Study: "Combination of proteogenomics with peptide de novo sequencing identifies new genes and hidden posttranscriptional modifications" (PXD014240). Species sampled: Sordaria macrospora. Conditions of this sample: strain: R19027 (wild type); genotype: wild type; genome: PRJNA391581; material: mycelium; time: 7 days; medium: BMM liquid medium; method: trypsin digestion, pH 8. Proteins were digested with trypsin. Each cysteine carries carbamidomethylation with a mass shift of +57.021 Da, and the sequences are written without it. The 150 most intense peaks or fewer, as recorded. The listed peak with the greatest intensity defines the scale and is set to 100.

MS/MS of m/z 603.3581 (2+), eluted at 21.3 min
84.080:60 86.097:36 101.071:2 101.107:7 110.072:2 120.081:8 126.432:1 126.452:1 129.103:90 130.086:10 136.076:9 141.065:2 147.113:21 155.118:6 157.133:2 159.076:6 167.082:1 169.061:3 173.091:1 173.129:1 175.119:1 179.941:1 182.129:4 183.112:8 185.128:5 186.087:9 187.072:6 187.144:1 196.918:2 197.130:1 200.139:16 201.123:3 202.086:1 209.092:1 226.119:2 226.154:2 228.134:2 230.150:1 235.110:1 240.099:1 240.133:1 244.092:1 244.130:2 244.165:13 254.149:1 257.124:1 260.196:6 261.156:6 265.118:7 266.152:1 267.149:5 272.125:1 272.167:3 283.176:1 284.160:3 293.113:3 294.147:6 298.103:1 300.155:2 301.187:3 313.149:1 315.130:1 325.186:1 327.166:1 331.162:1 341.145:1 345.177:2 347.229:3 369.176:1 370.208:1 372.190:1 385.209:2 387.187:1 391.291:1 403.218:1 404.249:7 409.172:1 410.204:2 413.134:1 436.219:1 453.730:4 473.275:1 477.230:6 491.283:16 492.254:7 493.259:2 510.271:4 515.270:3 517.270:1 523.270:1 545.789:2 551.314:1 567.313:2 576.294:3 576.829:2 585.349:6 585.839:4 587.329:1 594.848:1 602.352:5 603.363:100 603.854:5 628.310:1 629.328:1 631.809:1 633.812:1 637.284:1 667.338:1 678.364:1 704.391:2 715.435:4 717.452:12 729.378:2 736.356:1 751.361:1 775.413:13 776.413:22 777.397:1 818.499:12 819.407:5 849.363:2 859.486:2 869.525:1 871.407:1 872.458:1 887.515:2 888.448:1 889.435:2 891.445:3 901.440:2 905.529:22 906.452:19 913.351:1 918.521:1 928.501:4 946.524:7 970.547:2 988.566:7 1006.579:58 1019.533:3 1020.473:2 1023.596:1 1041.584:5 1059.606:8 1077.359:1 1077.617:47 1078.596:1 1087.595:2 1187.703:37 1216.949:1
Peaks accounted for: 84.080: immonium K-NH3, 86.097: immonium L/I, 101.107: a_1, 129.103: y_1-H2O, 130.086: y_1-NH3, 147.113: y_1, 173.091: AT internal, 173.129: LS-CO internal, 182.129: b_2-H2O, 183.112: b_2-NH3, 200.139: b_2, 201.123: LS internal, 260.196: y_2, 283.176: b_3-H2O, 284.160: b_3-NH3, 301.187: b_3, 345.177: LSGS internal, 347.229: y_3, 370.208: b_4-H2O, 403.218: TSTL internal, 404.249: y_4, 473.275: y_5-H2O, 491.283: y_5, 594.848: precursor-NH3 2+, 603.363: precursor 2+, 715.435: b_7, 717.452: y_7, 818.499: y_8, 859.486: b_9, 887.515: y_9-H2O, 905.529: y_9, 918.521: a_10, 946.524: b_10, 988.566: y_10-H2O, 1006.579: y_10, 1059.606: b_11, 1077.617: y_11
Peptide matches:
  KATSTLLSGSLK - almost certain
Formula: C52H96N14O18
Calculated mass: 1204.7027 Da
Error: -0.9 ppm
Explained intensity: 63%
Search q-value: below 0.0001
Residues whose order the peaks leave open: none